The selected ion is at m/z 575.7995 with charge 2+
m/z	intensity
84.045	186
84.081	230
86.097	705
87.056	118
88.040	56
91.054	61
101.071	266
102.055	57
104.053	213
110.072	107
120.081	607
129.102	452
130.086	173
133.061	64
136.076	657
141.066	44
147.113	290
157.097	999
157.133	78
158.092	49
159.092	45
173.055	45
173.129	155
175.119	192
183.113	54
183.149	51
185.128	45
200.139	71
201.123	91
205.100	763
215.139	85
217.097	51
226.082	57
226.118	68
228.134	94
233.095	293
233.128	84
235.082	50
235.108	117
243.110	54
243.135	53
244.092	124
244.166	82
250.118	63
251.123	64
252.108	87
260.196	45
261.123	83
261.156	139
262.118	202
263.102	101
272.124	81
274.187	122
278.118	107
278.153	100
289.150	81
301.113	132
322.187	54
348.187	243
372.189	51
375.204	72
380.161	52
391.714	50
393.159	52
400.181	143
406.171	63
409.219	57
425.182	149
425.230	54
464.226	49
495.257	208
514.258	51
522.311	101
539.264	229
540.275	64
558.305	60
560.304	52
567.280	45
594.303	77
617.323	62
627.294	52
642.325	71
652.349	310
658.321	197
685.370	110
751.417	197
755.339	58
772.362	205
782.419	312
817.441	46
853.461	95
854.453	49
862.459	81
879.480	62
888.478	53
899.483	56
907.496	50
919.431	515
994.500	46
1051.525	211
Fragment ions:
157.097: b2
86.097: imm. L/I
120.081: imm. F
129.102: a2
652.349: y5
147.113: y1
101.071: imm. Q
84.081: imm. K-NH3
539.264: y4
104.053: imm. M
1051.525: y9
751.417: y6
84.045: imm. Q-NH3
130.086: y1-NH3
400.181: b4
301.113: int. GDQ
87.056: imm. N
278.153: y2
272.124: b3
375.204: int. INF
879.480: y7
88.040: imm. D
393.159: int. NFM
372.189: a4
994.500: y8
567.280: parent-NH3(2+)
Best hit: VGDQVINFMK
Posterior probability: 0.99
Modifications: none | Chemical formula: C51H83N13O15S | Monoisotopic mass: 1149.5852 Da | Precursor mass error: -0.7 ppm | Intensity explained: 42% | Backbone bonds with an ion: 8 of 9 | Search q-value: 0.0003 | Protein match: Fructokinase (PBR_0038, D8DXK5) | Location: 55-64 | Order not shown by the fragments: N7-F8

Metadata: The biological source of the sample is Segatella baroniae B14. Sample conditions: strain: B14; material: cells; medium: M2-B. Proteolysis: trypsin. These are HCD spectra acquired on Q Exactive HF.